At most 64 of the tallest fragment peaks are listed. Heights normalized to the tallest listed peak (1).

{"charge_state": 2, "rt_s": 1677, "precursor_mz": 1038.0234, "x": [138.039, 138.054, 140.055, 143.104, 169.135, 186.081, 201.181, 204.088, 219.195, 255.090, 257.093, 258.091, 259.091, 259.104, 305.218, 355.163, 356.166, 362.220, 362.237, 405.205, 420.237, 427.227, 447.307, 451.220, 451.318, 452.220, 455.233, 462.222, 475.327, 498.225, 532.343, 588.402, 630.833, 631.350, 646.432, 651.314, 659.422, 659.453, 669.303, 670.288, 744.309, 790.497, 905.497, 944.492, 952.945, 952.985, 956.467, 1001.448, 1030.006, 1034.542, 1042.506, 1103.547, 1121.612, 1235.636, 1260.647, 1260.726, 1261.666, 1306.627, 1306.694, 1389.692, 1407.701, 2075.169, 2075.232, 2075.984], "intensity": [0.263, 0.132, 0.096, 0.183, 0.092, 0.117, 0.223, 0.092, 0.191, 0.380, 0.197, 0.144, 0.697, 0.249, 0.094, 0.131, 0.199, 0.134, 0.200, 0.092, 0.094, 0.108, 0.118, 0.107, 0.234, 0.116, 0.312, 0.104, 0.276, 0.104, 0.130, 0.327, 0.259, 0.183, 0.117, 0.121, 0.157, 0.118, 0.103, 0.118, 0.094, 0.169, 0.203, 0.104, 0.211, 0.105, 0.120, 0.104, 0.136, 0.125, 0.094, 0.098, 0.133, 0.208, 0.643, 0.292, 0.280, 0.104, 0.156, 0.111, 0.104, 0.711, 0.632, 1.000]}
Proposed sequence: [iTRAQ8plex]-GILAMDESNATC[Carbamidomethyl]GK[iTRAQ8plex]
P(correct): 90%
Mods: an iTRAQ 8-plex tag on the N-terminus, carbamidomethylation on C12 and an iTRAQ 8-plex tag on K14
Chemical formula: C72[13C]14H147N23[15N]2O29S2
Calculated monoisotopic mass: 2074.0648 Da
Mass error: -15.7 ppm
Bond coverage: 8 of 13
Measured neutral mass: 2074.032 Da
Assignments: 588.402 = b(3), 475.327 = b(2), 451.318 = y(1), 1235.636 = b(9), 905.497 = b(6), 362.237 = b(1), 1034.542 = b(7), 1389.692 = b(11)-18, 1407.701 = b(11)

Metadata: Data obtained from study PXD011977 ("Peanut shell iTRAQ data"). Sample: Arachis hypogaea. The sample: run type: fraction series; material: shell; extract: high-pH reversed-phase peptide fraction; itraq channels: mixed treatment conditions. The digestion used trypsin. For these measurements the instrument was TripleTOF 5600.